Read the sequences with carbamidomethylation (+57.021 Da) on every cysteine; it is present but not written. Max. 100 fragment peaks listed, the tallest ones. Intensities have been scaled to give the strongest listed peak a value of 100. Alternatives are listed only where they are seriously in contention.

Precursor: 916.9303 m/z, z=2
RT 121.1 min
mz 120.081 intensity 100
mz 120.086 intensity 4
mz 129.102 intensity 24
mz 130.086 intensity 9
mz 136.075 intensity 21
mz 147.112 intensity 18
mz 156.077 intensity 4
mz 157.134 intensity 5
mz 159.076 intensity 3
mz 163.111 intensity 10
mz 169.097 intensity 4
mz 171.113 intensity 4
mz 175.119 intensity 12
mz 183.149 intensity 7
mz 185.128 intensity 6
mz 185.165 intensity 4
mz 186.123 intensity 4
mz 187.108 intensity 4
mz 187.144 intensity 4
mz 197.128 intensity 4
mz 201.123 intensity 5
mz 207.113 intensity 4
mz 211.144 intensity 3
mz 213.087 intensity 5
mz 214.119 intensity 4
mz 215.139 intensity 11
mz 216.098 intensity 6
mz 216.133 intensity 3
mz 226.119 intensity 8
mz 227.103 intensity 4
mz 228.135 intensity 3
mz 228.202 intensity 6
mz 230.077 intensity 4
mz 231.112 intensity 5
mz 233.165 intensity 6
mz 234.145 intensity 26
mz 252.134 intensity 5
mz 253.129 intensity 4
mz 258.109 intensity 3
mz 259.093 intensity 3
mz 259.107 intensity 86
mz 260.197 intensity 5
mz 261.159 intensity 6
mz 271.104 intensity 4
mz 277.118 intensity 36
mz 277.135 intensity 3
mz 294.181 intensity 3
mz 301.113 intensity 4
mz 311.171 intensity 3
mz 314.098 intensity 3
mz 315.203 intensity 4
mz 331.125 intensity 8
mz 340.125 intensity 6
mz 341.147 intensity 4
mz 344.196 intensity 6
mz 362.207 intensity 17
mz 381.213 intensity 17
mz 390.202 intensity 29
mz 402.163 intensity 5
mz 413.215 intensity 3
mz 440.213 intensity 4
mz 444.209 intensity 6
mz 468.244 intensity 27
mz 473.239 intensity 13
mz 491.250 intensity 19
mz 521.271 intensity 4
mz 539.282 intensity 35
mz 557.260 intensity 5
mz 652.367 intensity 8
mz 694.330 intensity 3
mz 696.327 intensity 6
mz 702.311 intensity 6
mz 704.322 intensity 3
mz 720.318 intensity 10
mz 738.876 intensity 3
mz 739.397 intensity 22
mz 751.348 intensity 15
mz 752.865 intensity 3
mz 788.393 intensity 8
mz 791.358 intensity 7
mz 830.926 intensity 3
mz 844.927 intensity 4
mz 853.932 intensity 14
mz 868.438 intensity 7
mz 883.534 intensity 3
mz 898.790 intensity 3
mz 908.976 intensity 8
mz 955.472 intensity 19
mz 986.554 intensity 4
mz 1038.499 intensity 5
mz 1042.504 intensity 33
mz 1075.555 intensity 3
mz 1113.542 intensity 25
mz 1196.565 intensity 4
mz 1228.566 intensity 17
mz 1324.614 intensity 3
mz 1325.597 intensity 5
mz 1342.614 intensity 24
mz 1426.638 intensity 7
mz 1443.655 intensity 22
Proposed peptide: (+42.01)-SFLTNDASSESIASFSK, 99%
Modifications: acetylation on the N-terminus; Calculated mass: 1831.8476 Da; Mass error: -0.8 ppm; Species: Homo sapiens; Precursor neutral mass: 1831.846 Da; Order taken from the database: S1-F2
Fragment matches:
  120.081 imm. F
  129.102 y1-H2O
  130.086 y1-NH3
  147.112 y1
  157.134 internal IA-CO
  159.076 internal AS
  185.128 internal IA
  187.144 internal LT-CO
  197.128 internal LT-H2O
  201.123 internal SI
  215.139 internal LT
  216.098 internal TN
  216.133 y2-H2O
  230.077 internal ND
  233.165 internal FL-CO
  234.145 y2
  259.107 b2-H2O
  261.159 internal FL
  277.118 b2
  301.113 internal NDA
  331.125 internal TND
  362.207 a3
  381.213 y3
  390.202 b3
  402.163 internal TNDA
  444.209 internal LTND
  468.244 y4
  473.239 b4-H2O
  491.250 b4
  521.271 y5-H2O
  539.282 y5
  652.367 y6
  702.311 b6-H2O
  720.318 b6
  739.397 y7
  791.358 b7
  868.438 y8
  955.472 y9
  1042.504 y10
  1113.542 y11
  1228.566 y12
  1342.614 y13
  1426.638 y14-NH3
  1443.655 y14

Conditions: The sample comes from Homo sapiens. Protease used: trypsin. Which instrument and fragmentation? Q Exactive HF and HCD.